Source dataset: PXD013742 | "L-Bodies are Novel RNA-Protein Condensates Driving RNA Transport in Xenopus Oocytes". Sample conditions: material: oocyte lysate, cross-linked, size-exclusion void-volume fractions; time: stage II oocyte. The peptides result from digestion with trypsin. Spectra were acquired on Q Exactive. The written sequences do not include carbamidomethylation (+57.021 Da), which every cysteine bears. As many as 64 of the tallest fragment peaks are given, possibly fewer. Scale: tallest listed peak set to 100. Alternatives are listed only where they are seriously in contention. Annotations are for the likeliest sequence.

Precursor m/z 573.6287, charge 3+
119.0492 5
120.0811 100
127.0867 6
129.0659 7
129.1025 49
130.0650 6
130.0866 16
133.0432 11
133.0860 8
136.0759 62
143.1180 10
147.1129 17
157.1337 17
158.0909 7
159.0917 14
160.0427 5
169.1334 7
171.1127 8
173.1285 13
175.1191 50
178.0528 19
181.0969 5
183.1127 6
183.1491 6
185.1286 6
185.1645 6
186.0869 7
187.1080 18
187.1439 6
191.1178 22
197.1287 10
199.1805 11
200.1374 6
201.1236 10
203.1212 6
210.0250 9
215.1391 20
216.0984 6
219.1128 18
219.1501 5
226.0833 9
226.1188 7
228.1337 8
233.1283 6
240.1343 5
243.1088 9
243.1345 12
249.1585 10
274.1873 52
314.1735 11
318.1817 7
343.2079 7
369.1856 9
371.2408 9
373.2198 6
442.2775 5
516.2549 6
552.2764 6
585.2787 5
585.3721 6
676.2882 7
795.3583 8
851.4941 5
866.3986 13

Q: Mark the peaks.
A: y1 +R 175.1191; y2 +V 274.1873; y4 +YD 552.2764; y6 +NE 795.3583; y7 +A 866.3986; b2 +IE 243.1345; b3 +A 314.1735; y1-NH3 158.0909; a2 215.1391; imm Y 136.0759

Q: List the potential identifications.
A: IEAINQAIANEYDVR, 99%

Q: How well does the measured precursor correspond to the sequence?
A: Error +0.4 ppm vs. calculated m/z 573.6284.